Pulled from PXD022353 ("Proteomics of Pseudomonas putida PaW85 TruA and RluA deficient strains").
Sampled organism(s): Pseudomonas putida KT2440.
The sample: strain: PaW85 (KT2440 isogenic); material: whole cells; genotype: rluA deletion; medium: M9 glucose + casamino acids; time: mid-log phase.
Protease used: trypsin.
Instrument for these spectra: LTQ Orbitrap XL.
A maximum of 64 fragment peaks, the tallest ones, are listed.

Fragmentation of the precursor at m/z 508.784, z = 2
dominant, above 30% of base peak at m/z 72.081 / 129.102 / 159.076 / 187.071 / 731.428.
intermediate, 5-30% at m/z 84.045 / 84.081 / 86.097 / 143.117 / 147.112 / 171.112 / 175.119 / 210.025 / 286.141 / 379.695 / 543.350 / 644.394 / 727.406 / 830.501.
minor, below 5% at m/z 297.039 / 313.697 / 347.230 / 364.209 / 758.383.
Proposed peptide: DAVSTPVTVK, confident
PTMs: none; Theoretical neutral mass: 1015.5550 Da; Explained intensity: 79%; Cleavages seen: 6 of 9; Protein: tRNA-dihydrouridine(20/20a) synthase (dusA, Q88KX0); Location: 137-146; Neutral mass: 1015.553 Da; Stretches of unproven order: D1-A2, P6-V7, T8-V9
Identified fragments:
72.081	Imm-V
84.081	Imm-K-NH3
129.102	y1-H2O
143.117	int AV-CO
147.112	y1
159.076	a2
171.112	int AV
187.071	b2
286.141	b3
313.697	y6-H2O²⁺
347.230	y3
543.350	y5
644.394	y6
731.428	y7
830.501	y8